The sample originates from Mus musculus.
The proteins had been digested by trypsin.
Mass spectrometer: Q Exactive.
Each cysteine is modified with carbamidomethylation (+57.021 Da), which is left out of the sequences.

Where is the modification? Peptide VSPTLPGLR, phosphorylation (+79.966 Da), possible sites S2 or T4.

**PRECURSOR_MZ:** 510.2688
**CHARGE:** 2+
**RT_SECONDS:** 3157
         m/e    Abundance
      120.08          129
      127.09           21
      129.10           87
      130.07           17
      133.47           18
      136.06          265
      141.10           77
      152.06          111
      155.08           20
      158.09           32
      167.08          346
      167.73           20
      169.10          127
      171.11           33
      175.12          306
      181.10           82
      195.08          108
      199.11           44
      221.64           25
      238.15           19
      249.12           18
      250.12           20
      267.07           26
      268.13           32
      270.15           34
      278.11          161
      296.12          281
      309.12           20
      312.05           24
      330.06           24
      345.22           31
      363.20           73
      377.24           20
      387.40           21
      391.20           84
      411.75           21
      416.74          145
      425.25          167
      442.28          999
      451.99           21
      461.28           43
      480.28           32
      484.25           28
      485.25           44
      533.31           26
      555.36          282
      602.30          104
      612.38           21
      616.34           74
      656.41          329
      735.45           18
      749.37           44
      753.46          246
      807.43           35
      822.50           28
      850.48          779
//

Ion evidence (b2 at 267.07, y6 at 656.41 and y7 at 753.46) fits S2, not T4. The modification lies on S2, hence VS(+79.97)PTLPGLR.

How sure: secure, 99%
Peak labels:
mz,ion
442.28,y4
656.41,y6
175.12,y1
555.36,y5
753.46,y7
425.25,y4-NH3
169.10,b2-H3PO4
181.10,int. PT-H2O
199.11,int. PT
461.28,p-H3PO4 2+
171.11,int. GL
158.09,y1-NH3
480.28,b5-H3PO4
345.22,y3
267.07,b2
221.64,y4 2+
411.75,y8-H3PO4 2+
127.09,int. PG-CO
155.08,int. PG
377.24,y7 2+
735.45,y7-H2O